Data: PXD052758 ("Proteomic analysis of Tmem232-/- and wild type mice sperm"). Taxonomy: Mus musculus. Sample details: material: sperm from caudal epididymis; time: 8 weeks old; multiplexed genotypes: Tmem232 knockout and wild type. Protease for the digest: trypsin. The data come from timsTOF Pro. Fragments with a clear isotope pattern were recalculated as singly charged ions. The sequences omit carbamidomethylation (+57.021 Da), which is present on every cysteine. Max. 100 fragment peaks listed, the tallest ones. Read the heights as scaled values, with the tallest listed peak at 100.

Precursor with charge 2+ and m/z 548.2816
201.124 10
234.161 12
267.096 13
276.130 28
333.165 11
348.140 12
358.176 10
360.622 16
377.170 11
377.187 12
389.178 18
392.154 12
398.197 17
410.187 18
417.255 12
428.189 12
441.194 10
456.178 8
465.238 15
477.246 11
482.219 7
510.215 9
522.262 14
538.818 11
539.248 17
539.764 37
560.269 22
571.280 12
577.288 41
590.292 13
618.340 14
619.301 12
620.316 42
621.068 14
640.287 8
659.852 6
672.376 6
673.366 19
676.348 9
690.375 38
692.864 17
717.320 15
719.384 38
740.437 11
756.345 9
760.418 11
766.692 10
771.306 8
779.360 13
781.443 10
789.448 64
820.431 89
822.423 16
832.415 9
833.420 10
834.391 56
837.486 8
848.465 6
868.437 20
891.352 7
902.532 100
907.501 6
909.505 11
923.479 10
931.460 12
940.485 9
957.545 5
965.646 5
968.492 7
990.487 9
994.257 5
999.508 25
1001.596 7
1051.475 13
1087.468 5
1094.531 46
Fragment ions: 276.130 (b2); 539.764 (prec-NH3²⁺); 620.316 (y5); 719.384 (y6); 820.431 (y7); 931.460 (y8-NH3)
Best candidate: FQTVSQMVR
How sure: 0.90
Modifications: none
Chemical formula: C47H78N14O14S
Theoretical neutral mass: 1094.5543 Da
Intensity explained: 19%
Bonds covered: 3 of 8
Protein match: Dynein, axonemal, heavy chain 10 (Dnah10, D3YYQ8)
Residues: 2794-2802
Protein's organism: Mus musculus
Stretches of unproven order: F1-Q2, S5-R9